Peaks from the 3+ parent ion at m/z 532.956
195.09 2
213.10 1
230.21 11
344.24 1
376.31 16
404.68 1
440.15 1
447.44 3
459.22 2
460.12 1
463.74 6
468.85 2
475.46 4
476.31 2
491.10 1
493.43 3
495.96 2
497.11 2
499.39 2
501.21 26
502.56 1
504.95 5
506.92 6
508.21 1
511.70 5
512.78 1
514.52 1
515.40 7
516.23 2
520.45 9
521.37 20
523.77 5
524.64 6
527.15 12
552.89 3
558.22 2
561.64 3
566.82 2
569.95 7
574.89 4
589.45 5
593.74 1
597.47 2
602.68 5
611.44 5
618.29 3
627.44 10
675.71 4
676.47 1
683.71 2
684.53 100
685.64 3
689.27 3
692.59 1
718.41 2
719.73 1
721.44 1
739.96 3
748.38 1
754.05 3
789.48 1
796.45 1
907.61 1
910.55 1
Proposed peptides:
#1 TQNDVLHAENVK[+229.1629] 99%
Formula: C65[13C]4H114N19[15N]O23
Theoretical neutral mass: 1595.8470 Da
Share of listed intensity explained: 54%
Bonds covered: 8 of 11
Protein's organism: Homo sapiens
Neutral mass: 1595.846 Da
Interpreted peaks:
| m/z | ion |
|---|---|
| 230.21 | b2 |
| 376.31 | y1 |
| 459.22 | b4 |
| 463.74 | y6^2+ |
| 475.46 | y2 |
| 504.95 | b9^2+ |
| 520.45 | y7^2+ |
| 527.15 | precursor-18^3+ |
| 569.95 | y8^2+ |
| 589.45 | y3 |
| 611.44 | b11^2+ |
| 627.44 | y9^2+ |
| 684.53 | y10^2+ |

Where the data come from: The sample was obtained from Homo sapiens. Protein digestion was performed with trypsin. Which instrument and fragmentation? Orbitrap Fusion Lumos and CID. The fragment scans are low resolution (about ±0.5 m/z).